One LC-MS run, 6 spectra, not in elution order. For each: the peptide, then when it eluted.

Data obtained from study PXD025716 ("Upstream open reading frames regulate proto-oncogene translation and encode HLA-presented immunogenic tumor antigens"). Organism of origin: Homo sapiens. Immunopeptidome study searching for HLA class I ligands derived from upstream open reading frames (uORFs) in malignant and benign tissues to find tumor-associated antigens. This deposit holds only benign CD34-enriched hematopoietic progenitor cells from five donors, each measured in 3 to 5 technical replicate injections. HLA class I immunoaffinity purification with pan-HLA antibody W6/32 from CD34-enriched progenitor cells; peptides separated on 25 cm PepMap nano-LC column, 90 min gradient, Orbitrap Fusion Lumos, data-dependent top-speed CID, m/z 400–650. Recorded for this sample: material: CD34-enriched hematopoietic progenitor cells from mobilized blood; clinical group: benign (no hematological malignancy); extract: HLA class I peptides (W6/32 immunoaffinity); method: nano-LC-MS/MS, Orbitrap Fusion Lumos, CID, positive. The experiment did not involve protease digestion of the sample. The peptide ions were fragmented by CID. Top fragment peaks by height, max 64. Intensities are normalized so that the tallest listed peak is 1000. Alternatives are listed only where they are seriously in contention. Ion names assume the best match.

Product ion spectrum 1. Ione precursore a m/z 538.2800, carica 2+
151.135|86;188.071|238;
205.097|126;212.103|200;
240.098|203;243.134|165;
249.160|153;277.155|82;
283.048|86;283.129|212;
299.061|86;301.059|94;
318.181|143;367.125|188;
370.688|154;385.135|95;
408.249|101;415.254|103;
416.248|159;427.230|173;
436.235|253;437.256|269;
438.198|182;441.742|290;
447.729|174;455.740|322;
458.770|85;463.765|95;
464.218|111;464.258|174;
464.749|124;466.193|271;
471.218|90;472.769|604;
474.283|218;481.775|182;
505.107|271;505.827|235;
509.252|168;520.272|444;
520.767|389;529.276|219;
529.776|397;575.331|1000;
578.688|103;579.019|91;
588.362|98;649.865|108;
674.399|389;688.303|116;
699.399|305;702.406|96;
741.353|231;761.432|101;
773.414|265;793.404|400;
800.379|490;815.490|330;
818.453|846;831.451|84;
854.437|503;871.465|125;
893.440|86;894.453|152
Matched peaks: y_1+ at 205.097; b_2-H2O+ at 240.098; y_2+ at 318.181; b_7-H2O++ at 370.688; b_4-NH3+ at 385.135; b_8-H2O++ at 427.230; b_8++ at 436.235; y_3+ at 474.283; precursor-H2O++ at 529.276; y_4+ at 575.331; y_5+ at 674.399; b_7-NH3+ at 741.353; y_6+ at 761.432; y_7+ at 818.453; b_8-NH3+ at 854.437; b_8+ at 871.465
Peptide matches:
1) QEGSVTRLW, 99%
tR = 45.4 min

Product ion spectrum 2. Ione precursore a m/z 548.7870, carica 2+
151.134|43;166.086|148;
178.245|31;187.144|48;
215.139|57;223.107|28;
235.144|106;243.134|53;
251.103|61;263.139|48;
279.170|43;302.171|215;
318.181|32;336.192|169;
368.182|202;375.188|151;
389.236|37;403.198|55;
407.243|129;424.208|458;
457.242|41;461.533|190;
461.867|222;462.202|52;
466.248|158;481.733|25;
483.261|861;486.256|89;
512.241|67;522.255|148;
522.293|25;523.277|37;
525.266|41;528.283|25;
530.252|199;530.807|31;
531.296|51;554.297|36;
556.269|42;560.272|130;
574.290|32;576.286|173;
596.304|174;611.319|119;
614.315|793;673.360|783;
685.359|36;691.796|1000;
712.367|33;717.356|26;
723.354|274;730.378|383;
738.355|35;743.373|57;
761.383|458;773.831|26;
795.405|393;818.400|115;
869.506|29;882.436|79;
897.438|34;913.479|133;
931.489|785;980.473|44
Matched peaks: y_1+ at 166.086; a_2+ at 187.144; b_2+ at 215.139; y_2+ at 279.170; b_3+ at 302.171; y_3-H2O+ at 318.181; y_3+ at 336.192; y_4+ at 483.261; b_5+ at 486.256; b_6-H2O+ at 525.266; y_5+ at 554.297; b_7-H2O+ at 596.304; y_6+ at 611.319; b_7+ at 614.315; b_8-H2O+ at 743.373; b_8+ at 761.383; y_8+ at 795.405; b_9+ at 818.400; y_9+ at 882.436; b_10-H2O+ at 913.479; b_10+ at 931.489
Peptide matches:
1) TISPSGAFGLF, 99%
Likely co-fragmented peptide: SLPDFGISYV, 2+, precursor 549.28. Ions: y_3+ at 368.182; b_5+ at 560.272; y_6+ at 685.359; b_7+ at 730.378; y_8+ at 897.438; b_9+ at 980.473
tR = 86.7 min

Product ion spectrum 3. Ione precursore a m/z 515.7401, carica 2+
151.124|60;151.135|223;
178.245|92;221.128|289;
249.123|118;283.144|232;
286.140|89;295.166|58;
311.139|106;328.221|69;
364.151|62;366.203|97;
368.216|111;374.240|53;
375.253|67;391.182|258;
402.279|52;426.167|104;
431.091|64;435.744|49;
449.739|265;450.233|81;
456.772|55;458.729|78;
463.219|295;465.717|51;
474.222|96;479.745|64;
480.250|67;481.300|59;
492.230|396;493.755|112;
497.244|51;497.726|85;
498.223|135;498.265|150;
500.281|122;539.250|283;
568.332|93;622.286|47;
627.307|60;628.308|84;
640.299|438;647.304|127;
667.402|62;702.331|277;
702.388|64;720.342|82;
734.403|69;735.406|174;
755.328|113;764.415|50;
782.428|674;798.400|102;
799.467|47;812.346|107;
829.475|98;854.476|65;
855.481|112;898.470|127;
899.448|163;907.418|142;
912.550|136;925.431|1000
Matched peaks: a_2+ at 283.144; DGL internal at 286.140; b_2+ at 311.139; y_4+ at 391.182; b_3+ at 426.167; y_5-H2O+ at 474.222; y_5+ at 492.230; b_4+ at 539.250; b_5-H2O+ at 622.286; b_5+ at 640.299; y_7-H2O+ at 702.331; y_7+ at 720.342; b_6+ at 755.328; b_7+ at 812.346; b_8-H2O+ at 907.418; b_8+ at 925.431
Peptide matches:
1) YFDLTDGLS, 99%
tR = 93.1 min

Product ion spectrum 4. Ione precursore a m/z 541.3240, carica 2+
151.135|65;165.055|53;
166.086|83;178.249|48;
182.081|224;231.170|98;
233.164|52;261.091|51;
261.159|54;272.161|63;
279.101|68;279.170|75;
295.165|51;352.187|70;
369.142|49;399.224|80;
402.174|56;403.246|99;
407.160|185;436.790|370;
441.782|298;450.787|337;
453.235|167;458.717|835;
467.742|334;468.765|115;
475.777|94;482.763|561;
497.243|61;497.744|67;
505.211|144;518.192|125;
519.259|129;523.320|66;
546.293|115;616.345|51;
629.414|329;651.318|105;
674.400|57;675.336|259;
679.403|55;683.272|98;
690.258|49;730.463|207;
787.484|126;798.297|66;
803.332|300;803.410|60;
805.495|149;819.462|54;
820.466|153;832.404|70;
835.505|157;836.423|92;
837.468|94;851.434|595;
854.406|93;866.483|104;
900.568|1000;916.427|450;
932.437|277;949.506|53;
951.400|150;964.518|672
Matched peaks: y_1+ at 182.081; LTG internal at 272.161; y_2+ at 295.165; y_3+ at 352.187; b_3+ at 403.246; b_8-H2O++ at 441.782; b_8++ at 450.787; y_4+ at 453.235; b_5+ at 629.414; y_6+ at 679.403; b_6+ at 730.463; b_7+ at 787.484; y_7+ at 835.505; b_8+ at 900.568
Peptide matches:
1) FVRLLTGLY, 99%
tR = 69.3 min

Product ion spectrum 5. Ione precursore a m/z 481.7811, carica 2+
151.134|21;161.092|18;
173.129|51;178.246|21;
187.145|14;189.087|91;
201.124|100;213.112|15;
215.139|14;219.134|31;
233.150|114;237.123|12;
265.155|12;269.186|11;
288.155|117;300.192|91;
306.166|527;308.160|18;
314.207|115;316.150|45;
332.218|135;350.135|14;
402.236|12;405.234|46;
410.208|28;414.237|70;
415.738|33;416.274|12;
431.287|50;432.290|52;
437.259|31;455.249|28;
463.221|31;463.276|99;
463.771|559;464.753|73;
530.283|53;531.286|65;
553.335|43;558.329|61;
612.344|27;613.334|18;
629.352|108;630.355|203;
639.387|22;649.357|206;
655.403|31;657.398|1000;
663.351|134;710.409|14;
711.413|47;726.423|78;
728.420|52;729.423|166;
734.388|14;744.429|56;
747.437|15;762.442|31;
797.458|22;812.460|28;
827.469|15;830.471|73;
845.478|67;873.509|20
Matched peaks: ST-CO internal at 161.092; a_2+ at 173.129; ST internal at 189.087; b_2+ at 201.124; y_2+ at 219.134; y_3-H2O+ at 288.155; y_3+ at 306.166; b_3+ at 314.207; y_4+ at 405.234; b_5+ at 558.329; b_6-H2O+ at 639.387; y_6+ at 649.357; b_6+ at 657.398; b_7-H2O+ at 726.423; b_7+ at 744.429; y_7+ at 762.442; b_8-H2O+ at 827.469; b_8+ at 845.478
Peptide matches:
1) TVLPFVSTV, 99%
tR = 80.5 min

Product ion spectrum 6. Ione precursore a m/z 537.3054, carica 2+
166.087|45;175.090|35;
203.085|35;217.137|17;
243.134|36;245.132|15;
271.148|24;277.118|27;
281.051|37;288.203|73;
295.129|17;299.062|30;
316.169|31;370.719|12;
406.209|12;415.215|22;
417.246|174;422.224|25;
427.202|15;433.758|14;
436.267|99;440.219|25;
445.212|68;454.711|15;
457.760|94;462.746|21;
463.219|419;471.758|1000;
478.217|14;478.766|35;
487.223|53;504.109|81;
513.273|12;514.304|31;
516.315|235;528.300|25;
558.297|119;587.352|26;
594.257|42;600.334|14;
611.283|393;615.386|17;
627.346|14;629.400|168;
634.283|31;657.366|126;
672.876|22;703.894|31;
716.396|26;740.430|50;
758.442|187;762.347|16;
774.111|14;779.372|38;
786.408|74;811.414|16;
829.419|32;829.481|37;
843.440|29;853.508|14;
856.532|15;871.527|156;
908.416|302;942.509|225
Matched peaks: a_2+ at 175.090; b_2+ at 203.085; MI-CO internal at 217.137; IE internal at 243.134; MI internal at 245.132; y_2+ at 288.203; b_3+ at 316.169; y_6-H2O++ at 370.719; y_3+ at 417.246; b_4-H2O+ at 427.202; y_7++ at 436.267; b_4+ at 445.212; b_8++ at 471.758; y_4+ at 516.315; precursor-H2O++ at 528.300; b_5+ at 558.297; y_5+ at 629.400; b_6+ at 657.366; y_6-H2O+ at 740.430; y_6+ at 758.442; b_7+ at 786.408; y_7-H2O+ at 853.508; y_7+ at 871.527; b_8+ at 942.509
Peptide matches:
1) AMIELVERL, 99%
Likely co-fragmented peptide: YYLGNPAEF, 2+, precursor 537.25. Ions: y_1+ at 166.087; y_2+ at 295.129; b_3+ at 440.219; y_4+ at 463.219; b_5+ at 611.283; y_6+ at 634.283; b_7+ at 779.372; b_8+ at 908.416
tR = 68.1 min